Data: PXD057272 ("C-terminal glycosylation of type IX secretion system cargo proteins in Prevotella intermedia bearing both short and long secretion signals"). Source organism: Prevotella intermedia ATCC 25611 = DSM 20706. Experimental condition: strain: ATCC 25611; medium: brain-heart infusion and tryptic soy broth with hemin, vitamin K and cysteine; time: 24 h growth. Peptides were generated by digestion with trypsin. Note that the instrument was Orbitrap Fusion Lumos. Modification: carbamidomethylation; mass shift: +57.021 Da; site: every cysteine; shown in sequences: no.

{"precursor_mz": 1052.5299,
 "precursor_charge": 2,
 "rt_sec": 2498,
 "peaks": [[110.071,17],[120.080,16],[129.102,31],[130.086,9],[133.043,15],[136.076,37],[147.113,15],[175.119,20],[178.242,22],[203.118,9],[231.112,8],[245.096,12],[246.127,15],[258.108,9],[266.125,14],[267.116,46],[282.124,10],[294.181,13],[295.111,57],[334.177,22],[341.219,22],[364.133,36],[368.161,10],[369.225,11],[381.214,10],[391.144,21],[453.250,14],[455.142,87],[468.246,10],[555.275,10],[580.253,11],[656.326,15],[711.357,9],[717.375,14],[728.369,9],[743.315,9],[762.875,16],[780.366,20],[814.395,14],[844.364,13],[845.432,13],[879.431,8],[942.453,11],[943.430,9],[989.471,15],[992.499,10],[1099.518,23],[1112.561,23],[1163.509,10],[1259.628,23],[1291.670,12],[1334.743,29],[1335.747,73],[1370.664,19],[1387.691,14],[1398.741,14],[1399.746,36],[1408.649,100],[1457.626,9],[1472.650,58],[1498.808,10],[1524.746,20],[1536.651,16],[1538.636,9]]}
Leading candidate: LGYFVHQFGLQSATSSSFK, probability 0.99
Chemical formula: C98H142N24O28; Calculated monoisotopic mass: 2103.0425 Da; Matched intensity: 30%; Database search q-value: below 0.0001
Identified fragments:
m/z 147.113: y1
m/z 294.181: y2
m/z 381.214: y3
m/z 468.246: y4
m/z 555.275: y5
m/z 656.326: y6
m/z 814.395: y8
m/z 942.453: y9
m/z 1112.561: y11
m/z 1259.628: y12
m/z 1387.691: y13
m/z 1524.746: y14
m/z 762.875: y14^2
m/z 334.177: b3
m/z 717.375: b6
m/z 845.432: b7
m/z 992.499: b8
m/z 129.102: y1-H2O
m/z 130.086: y1-NH3
m/z 1370.664: y13-NH3
m/z 368.161: int(GYF)
m/z 110.071: imm(H)
m/z 120.080: imm(F)
m/z 136.076: imm(Y)